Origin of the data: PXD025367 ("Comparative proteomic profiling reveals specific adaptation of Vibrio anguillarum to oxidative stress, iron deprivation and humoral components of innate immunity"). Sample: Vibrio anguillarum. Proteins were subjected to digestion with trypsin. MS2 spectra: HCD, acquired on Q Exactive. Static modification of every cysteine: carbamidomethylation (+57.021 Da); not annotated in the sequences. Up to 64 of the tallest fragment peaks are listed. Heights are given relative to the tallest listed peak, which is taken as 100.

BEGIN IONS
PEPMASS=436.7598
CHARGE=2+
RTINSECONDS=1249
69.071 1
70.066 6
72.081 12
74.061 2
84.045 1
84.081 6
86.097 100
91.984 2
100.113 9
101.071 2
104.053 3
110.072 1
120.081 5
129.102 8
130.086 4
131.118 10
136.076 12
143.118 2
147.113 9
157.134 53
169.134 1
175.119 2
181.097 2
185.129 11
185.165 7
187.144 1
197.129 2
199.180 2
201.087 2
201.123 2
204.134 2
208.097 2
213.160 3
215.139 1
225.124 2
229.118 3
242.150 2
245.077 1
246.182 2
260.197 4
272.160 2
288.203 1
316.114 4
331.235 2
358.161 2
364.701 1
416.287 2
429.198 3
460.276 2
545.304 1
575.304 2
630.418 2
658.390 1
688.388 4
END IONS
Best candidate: AILDEALK (prob. 99%)
Modified residues: none | Calculated mass: 871.5015 Da | Cleavages seen: 6 of 7 | Source protein: Leucine--tRNA ligase (leuS, A0ABR9YZ81) | Residues: 746-753 | Organism: Vibrio anguillarum | Residues whose order the peaks leave open: A1-I2
Annotation: 84.045 -> imm(E-H2O), 84.081 -> imm(K-NH3), 86.097 -> imm(L/I), 129.102 -> y1-H2O+, 130.086 -> y1-NH3+, 147.113 -> y1+, 157.134 -> a2+, 185.129 -> b2+, 201.087 -> internal EA, 201.123 -> internal LD-CO, 229.118 -> internal LD, 245.077 -> internal DE, 260.197 -> y2+, 316.114 -> internal DEA, 331.235 -> y3+, 358.161 -> internal LDE, 429.198 -> internal LDEA, 460.276 -> y4+, 575.304 -> y5+, 688.388 -> y6+